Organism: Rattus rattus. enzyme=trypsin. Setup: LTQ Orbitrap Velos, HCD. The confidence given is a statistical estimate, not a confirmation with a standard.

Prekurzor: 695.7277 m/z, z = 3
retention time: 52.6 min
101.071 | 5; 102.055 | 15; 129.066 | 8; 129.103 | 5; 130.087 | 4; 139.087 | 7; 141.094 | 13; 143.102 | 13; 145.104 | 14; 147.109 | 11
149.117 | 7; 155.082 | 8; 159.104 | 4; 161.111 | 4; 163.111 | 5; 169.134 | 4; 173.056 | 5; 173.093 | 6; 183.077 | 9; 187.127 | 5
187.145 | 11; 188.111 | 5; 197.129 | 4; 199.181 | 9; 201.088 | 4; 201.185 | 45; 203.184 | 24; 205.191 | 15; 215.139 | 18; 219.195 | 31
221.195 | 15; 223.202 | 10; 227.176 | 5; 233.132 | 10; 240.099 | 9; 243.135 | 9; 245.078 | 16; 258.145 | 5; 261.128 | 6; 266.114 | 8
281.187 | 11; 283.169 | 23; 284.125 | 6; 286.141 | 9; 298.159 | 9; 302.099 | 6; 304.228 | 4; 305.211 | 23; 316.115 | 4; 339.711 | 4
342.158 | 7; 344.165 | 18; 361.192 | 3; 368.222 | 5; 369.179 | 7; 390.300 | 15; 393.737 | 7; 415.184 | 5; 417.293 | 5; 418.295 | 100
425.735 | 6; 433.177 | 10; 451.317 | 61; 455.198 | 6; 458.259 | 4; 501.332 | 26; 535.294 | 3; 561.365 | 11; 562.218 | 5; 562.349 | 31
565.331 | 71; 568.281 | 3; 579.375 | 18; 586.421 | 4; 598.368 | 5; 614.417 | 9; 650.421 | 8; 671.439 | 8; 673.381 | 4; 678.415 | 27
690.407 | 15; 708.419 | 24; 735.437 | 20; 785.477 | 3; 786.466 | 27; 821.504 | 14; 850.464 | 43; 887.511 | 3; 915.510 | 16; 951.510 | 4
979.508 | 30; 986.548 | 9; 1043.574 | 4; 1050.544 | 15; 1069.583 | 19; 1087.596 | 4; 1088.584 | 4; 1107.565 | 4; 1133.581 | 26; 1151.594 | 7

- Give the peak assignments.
  451.32: y1 | 579.38: y2 | 708.42: y3 | 821.50: y4 | 418.30: b1 | 565.33: b2 | 678.42: b3 | 735.44: b4 | 850.46: b5 | 979.51: b6 | 1050.54: b7 | 1151.59: b8 | 561.37: y2-H2O | 562.35: y2-NH3 | 690.41: y3-H2O | 501.33: b2-CH4SO | 614.42: b3-CH4SO | 671.44: b4-CH4SO | 786.47: b5-CH4SO | 915.51: b6-CH4SO | 986.55: b7-CH4SO | 1087.60: b8-CH4SO | 1133.58: b8-H2O | 390.30: a1 | 650.42: a3 | 951.51: a6 | 155.08: internal-AT-H2O | 173.06: internal-GD | 173.09: internal-AT | 183.08: internal-EA-H2O | 187.15: internal-TL-CO | 197.13: internal-TL-H2O | 199.18: internal-LL-CO | 201.09: internal-EA | 215.14: internal-TL | 227.18: internal-LL | 233.13: internal-M(+15.99)L-CO | 243.14: internal-LE | 245.08: internal-DE | 261.13: internal-M(+15.99)L | 286.14: internal-LGD | 302.10: internal-GDE | 316.12: internal-DEA | 415.18: internal-LGDE | 433.18: internal-M(+15.99)LGD | 101.07: Imm-Q | 102.06: Imm-E | 305.21: whole tag | 1088.58: b8-CH4SO isotope

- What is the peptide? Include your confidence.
  (+304.21)-IM(+15.99)LGDEATLLEQK(+304.21)
Reliability: 99%

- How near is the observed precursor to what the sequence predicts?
  Calculated m/z: 695.7289; error: -1.7 ppm.

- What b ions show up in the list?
  b1, b2, b3, b4, b5, b6, b7 and b8.

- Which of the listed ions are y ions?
  y1, y2, y3 and y4.